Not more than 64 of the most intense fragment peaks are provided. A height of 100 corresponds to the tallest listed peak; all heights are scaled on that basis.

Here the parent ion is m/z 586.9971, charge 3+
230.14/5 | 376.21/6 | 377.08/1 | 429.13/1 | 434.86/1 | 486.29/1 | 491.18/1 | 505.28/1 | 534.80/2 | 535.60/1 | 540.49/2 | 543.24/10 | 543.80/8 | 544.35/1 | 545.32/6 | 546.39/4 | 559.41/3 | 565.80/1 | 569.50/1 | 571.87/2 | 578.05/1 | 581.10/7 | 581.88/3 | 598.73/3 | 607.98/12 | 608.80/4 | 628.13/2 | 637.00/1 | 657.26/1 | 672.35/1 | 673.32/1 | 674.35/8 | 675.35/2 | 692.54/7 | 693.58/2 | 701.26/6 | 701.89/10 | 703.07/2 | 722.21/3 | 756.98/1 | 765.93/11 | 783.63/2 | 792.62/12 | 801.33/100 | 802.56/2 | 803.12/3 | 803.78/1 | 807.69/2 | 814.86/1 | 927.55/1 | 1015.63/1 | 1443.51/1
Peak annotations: none
Sequence: unknown

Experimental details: Sample: Escherichia coli. The sample: strain: DH5-alpha; material: cell lysate digest; medium: LB broth. Protein digestion was performed with trypsin. Data were collected with CID fragmentation on Orbitrap Fusion. MS2 resolution: low (0.5 m/z tolerance).